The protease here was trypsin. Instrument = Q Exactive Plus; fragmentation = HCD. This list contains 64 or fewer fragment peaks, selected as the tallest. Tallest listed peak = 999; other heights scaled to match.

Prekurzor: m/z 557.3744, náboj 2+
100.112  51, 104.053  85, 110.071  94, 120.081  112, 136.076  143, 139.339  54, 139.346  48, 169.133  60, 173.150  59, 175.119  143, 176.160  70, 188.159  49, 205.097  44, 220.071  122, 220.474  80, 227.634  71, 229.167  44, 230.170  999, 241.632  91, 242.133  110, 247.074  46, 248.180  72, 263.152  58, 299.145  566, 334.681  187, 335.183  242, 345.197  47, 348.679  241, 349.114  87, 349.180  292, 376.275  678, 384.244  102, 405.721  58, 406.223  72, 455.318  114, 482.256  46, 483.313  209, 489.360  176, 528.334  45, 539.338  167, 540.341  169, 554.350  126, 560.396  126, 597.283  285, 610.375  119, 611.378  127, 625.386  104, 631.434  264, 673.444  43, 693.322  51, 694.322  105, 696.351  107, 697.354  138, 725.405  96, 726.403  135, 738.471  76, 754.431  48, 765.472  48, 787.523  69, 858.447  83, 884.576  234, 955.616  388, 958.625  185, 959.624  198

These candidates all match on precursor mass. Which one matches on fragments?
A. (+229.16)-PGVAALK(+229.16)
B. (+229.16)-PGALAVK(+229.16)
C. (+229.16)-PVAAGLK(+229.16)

A, i.e. (+229.16)-PGVAALK(+229.16). Ion matches (b and y): 10 for A, 4 for B and 5 for C.

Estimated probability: 99%
Peaks accounted for: {"tag ion": 230.170, "y(1)": 376.275, "y(4)": 631.434, "b(3)": 483.313, "y(2)": 489.360, "b(4)": 554.350, "y(3)": 560.396, "a(3)": 455.318, "b(5)": 625.386, "b(2)": 384.244, "b(6)": 738.471, "y(6)": 787.523}